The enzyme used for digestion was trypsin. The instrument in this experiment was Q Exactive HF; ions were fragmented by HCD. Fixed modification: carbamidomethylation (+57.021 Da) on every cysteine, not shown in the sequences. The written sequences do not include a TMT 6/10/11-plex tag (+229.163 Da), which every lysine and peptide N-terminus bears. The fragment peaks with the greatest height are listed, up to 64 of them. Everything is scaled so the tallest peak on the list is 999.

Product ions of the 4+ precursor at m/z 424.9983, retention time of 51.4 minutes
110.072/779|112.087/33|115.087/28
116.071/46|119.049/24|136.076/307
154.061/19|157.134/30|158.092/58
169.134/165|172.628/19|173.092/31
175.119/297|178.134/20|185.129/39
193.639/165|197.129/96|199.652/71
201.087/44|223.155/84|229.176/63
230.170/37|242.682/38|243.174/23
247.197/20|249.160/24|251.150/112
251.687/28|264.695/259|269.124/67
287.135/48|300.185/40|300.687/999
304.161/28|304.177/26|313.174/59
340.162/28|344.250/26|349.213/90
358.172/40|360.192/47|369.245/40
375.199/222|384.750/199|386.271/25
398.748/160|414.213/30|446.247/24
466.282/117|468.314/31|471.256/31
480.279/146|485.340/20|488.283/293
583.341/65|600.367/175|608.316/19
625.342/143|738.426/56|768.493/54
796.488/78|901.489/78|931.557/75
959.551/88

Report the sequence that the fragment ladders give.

The neutral mass is 1695.964 Da for the 4+ precursor at m/z 424.9983.

The y ions, taken from the C-terminus, build up from water plus a proton (19.018):
y1 175.119: +156.101 = R
y2 304.161: +129.042 = E
y3 375.199: +71.038 = A
y4 488.283: +113.084 = L/I
y5 625.342: +137.059 = H
y6 738.426: +113.084 = L/I
y7 901.489: +163.063 = Y
Taking the last y ion from MH+ leaves 795.48 = unidentified residues

In the b series, reading runs from the N-terminus and begins at a proton (1.007):
b1 386.271: +385.264 = R with the terminal +229.16
b2 485.340: +99.069 = V
b3 600.367: +115.027 = D
b5 796.488: +196.121 = maybe P + V; order not shown
b6 959.551: +163.063 = Y

Reading, N- to C-terminus: RVD<196.121>YLHLAER (unresolved stretches are given as masses). Read L as L or I.

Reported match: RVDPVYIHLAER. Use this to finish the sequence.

196.121: PV, 196.121 by calculation
Calculated mass 1695.962 Da; observed 1695.964 Da.

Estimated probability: 0.99
Labelled peaks:
mz,ion
300.687,b3++
110.072,imm(H)
136.076,imm(Y)
175.119,y1
488.283,y4
375.199,y3
600.367,b3
169.134,int. PV-CO
193.639,b1++
398.748,b5++
480.279,b6++
625.342,y5
251.150,int. IH
197.129,int. PV
349.213,b4++
959.551,b6
223.155,int. IH-CO
901.489,y7
796.488,b5
931.557,a6
583.341,b3-NH3
313.174,y5++
158.092,y1-NH3
738.426,y6
768.493,a5
287.135,y2-NH3
360.192,int. PVY
201.087,int. AE
358.172,y3-NH3
185.129,int. LA
230.170,tag ion
112.087,imm(R-NH3)
173.092,int. AE-CO
471.256,y4-NH3
468.314,b2-NH3
414.213,int. YIH
157.134,int. LA-CO
304.161,y2
386.271,b1
243.174,b2++
485.340,b2
608.316,y5-NH3